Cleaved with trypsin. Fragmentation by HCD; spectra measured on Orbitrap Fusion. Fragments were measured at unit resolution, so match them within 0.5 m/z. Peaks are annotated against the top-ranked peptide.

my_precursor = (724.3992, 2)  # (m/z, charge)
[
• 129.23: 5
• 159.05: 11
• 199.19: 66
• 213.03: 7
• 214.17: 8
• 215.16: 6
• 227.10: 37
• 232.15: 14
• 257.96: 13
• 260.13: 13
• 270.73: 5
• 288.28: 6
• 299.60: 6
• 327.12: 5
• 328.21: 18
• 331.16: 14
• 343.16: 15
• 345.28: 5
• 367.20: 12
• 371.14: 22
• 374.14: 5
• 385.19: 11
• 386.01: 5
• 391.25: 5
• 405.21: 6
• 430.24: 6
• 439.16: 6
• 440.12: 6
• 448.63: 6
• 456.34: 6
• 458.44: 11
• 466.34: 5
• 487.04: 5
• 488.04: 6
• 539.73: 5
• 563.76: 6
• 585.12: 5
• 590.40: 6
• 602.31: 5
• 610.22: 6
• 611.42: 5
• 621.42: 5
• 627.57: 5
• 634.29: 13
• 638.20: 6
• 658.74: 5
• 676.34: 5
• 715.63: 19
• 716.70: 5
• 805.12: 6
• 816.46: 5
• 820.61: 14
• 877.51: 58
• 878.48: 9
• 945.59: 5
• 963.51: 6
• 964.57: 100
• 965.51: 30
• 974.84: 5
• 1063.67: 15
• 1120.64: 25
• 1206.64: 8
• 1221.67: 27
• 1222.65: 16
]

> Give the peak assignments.
232.15 → y2
331.16 → y3
430.24 → y4
634.29 → y6
820.61 → y8
877.51 → y9
964.57 → y10
1063.67 → y11
1120.64 → y12
1221.67 → y13
227.10 → b2
328.21 → b3
385.19 → b4
214.17 → y2-H2O
367.20 → b4-H2O
466.34 → b5-H2O
199.19 → a2
456.34 → a5
715.63 → prec-H2O(2+)
878.48 → y9 13C
965.51 → y10 13C
1222.65 → y13 13C

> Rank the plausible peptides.
IITGVSGGEFGVVGR
Estimated probability: 0.99

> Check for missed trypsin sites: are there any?
There are none.